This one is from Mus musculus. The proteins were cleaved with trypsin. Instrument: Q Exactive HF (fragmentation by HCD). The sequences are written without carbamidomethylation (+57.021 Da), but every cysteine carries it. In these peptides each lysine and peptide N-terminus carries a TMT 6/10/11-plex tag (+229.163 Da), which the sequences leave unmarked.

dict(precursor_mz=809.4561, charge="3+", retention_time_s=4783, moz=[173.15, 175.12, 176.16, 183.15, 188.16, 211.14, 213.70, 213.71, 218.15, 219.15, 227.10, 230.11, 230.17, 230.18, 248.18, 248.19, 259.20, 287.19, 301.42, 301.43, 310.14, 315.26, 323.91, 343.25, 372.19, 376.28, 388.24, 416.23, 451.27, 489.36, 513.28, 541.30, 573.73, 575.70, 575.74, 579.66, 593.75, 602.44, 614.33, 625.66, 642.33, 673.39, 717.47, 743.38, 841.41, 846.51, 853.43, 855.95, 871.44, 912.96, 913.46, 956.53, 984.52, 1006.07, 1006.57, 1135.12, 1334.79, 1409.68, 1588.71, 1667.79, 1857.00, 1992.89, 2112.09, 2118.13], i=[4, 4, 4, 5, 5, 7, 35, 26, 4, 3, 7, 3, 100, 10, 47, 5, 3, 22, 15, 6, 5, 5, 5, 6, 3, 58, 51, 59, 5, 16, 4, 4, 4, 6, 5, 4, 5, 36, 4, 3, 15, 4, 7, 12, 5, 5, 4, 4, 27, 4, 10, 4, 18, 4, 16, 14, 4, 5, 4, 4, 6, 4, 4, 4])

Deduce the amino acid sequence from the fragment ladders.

Given a precursor m/z of 809.4561 and a charge of 3+, the neutral mass equals 2425.346 Da.

From a start of water plus a proton (19.018), the y ions read from the C-terminal end:
y1 376.28: +357.26 = K(+229.16)
y2 489.36: +113.08 = L/I
y3 602.44: +113.08 = L/I
y4 717.47: +115.03 = D
y5 846.51: +129.04 = E
Going from the last y ion to the whole peptide (MH+): 1579.84 = a gap, left open

Beginning at a proton (1.007), read the b ions from the N-terminus:
b1 287.19: +286.18 = G with the terminal +229.16
b2 416.23: +129.04 = E
b3 513.28: +97.05 = P
b4 642.33: +129.05 = E
b5 743.38: +101.05 = T
b6 871.44: +128.06 = Q
b7 984.52: +113.08 = L/I

Across the two ladders, b 984.52 to the complement of y 846.51: 596.33 = a gap, left open

Putting the steps together: GEPETQL[gap 596.33]EDLLK. This is not a full sequence. Mass does not tell L from I, so L stands for either.

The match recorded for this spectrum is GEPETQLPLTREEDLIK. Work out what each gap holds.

596.33 Da is PLTRE, whose residues add up to 596.328.
Peptide mass: 2425.347 Da (calculated).

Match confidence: secure, 99%
Annotation: 230.17: tag ion | 416.23: b2+ | 376.28: y1+ | 388.24: a2+ | 602.44: y3+ | 871.44: b6+ | 287.19: b1+ | 984.52: b7+ | 489.36: y2+ | 642.33: b4+ | 743.38: b5+ | 211.14: internal-LP | 227.10: internal-EP | 717.47: y4+ | 846.51: y5+ | 183.15: internal-LP-CO | 614.33: a4+ | 1006.07: y15++ | 513.28: b3+ | 853.43: b6-H2O+ | 912.96: b14++ | 259.20: a1+ | 230.11: internal-TQ